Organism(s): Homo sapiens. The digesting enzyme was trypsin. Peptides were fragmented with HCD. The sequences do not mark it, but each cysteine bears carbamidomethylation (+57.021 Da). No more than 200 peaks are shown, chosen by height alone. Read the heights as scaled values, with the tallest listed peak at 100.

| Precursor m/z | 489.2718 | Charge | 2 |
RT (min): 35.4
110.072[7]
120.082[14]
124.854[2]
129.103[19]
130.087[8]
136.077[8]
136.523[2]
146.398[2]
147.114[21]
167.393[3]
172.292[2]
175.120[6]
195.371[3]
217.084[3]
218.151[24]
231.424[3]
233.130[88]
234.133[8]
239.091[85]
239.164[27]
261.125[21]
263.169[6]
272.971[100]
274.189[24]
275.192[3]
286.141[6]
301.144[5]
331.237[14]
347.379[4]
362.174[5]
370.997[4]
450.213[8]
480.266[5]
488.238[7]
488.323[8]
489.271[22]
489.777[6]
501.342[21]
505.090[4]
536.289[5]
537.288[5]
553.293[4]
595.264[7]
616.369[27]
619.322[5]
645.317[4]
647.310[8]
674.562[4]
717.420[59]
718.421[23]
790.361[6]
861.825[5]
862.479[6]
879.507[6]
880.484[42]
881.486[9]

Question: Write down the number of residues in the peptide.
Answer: 9 residues long.

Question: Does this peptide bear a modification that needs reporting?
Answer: Yes: deamidation on N4.

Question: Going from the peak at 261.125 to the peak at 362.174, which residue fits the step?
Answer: The spacing comes out at 101.049. That corresponds to threonine (T), residue mass 101.048.

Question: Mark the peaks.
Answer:
129.103 y1-H2O
130.087 y1-NH3
136.077 imm. Y
147.114 y1
217.084 int. TN[Deamidated]
218.151 y2
233.130 a2
234.133 a2 isotope
261.125 b2
286.141 int. N[Deamidated]GI
331.237 y3
362.174 b3
480.266 prec-H2O²⁺
489.271 prec²⁺
489.777 prec²⁺ isotope
501.342 y5
616.369 y6
647.310 b6
717.420 y7
718.421 y7 isotope
862.479 y8-H2O
880.484 y8
881.486 y8 isotope

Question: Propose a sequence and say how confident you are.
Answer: PYTN[Deamidated]GIIAK
Confidence in the match: almost certain

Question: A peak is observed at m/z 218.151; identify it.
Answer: The identity of the m/z 218.151 peak is y2: the last 2 residues (AK), charge 1+.

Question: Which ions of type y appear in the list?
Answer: y1, y2, y3, y5, y6, y7 and y8.